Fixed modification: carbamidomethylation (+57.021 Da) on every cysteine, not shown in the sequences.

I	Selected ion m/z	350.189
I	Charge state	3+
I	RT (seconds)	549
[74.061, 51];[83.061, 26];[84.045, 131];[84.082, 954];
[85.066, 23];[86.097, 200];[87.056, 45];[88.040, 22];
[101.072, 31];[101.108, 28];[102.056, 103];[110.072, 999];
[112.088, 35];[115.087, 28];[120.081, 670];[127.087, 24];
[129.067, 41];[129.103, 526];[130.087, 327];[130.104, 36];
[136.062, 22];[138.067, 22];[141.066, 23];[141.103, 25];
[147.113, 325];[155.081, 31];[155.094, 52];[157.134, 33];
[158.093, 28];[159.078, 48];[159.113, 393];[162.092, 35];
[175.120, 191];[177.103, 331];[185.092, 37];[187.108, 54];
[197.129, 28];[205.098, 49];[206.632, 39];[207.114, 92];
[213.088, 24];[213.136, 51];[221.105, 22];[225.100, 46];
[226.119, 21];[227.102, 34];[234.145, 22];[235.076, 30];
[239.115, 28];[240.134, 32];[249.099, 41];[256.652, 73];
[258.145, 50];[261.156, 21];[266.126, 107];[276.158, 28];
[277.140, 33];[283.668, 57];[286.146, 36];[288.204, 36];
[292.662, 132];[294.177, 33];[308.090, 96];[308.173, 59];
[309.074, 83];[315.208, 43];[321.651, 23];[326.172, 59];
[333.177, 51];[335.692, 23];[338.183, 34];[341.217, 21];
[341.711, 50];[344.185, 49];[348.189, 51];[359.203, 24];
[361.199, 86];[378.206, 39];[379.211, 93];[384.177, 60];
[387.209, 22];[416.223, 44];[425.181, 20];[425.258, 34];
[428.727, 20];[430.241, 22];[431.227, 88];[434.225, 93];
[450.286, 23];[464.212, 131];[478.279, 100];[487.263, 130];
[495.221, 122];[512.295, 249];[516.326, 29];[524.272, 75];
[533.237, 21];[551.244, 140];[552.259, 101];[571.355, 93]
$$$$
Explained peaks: 147.11 = y1, 74.06 = y1++, 276.16 = y2, 333.18 = y3, 434.23 = y4, 286.15 = y5++, 266.13 = b2, 379.21 = b3, 478.28 = b4, 308.17 = b5++, 387.21 = b7++, 129.10 = y1-H2O, 130.09 = y1-NH3, 258.15 = y2-H2O, 277.14 = y5-H2O++, 249.10 = b2-NH3, 361.20 = b3-H2O, 378.21 = b7-H2O++, 450.29 = a4, 344.19 = precursor-H2O+++, 338.18 = int. VHT, 341.22 = int. QLV, 425.18 = int. HTGE, 84.05 = imm E-H2O, 84.08 = imm K-NH3, 86.10 = imm L/I, 101.07 = imm Q, 101.11 = imm K, 102.06 = imm E, 110.07 = imm H, 130.10 = y1-H2O M+1
Shortlist:
#1 HQLVHTGEK - 0.90
Modified residues: none
Elemental formula: C45H73N15O14
Calculated monoisotopic mass: 1047.5461 Da
Matched intensity: 49%
Observed mass: 1047.545 Da

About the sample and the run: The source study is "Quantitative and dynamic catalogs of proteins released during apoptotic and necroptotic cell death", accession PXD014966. Sample origin: Homo sapiens. Sample conditions: treatment: vehicle (DMSO); time: 7 h; method: label-free. Digest: trypsin. The data were collected using HCD fragmentation.